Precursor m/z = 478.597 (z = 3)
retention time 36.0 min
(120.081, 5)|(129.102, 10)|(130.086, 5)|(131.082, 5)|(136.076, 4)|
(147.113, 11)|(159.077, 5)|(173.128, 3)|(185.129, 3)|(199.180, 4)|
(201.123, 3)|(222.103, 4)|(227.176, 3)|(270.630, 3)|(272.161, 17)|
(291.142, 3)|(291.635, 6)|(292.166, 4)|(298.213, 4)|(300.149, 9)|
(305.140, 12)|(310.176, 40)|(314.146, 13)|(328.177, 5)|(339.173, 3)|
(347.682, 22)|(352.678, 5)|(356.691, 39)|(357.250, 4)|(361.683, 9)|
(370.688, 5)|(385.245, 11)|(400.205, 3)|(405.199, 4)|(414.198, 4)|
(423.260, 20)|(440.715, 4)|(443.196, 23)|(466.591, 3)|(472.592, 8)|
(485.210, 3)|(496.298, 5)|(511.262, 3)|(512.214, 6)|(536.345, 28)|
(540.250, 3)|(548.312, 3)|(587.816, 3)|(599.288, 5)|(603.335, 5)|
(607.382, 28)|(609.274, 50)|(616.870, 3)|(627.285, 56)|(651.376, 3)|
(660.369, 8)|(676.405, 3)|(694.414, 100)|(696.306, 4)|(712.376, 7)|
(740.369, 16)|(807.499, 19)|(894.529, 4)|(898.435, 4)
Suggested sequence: GGGRDPSLSALIYK
Match confidence: 99%
Lower-ranked matches: none
Modified residues: none
Elemental formula: C63H104N18O20
Calculated monoisotopic mass: 1432.7674 Da
Matched intensity: 80%
Precursor neutral mass: 1432.769 Da
Residues whose order the peaks leave open: G3-D5
Ion assignments: y1-18 = 129.102, y1-17 = 130.086, internal-SA-28 = 131.082, imm. Y = 136.076, y1 = 147.113, internal-SA = 159.077, internal-SL-28 = 173.128, internal-AL = 185.129, internal-LI-28 = 199.180, internal-SL = 201.123, b5^2 = 222.103, internal-LI = 227.176, b6^2 = 270.630, internal-LSA = 272.161, y2-18 = 292.166, internal-ALI = 298.213, b7-18^2 = 305.140, y2 = 310.176, b7^2 = 314.146, b8-18^2 = 361.683, b8^2 = 370.688, internal-LSAL = 385.245, b9-18^2 = 405.199, y3 = 423.260, b10-18^2 = 440.715, b5 = 443.196, p-18^3 = 472.592, y9^2 = 496.298, y4 = 536.345, b6 = 540.250, a7 = 599.288, y5 = 607.382, b7-18 = 609.274, b7 = 627.285, y12^2 = 660.369, y6-18 = 676.405, y6 = 694.414, a8 = 712.376, b8 = 740.369, y7 = 807.499, y8 = 894.529, b10 = 898.435

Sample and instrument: Ions fragmented via HCD. Sample: chemically synthesised peptides.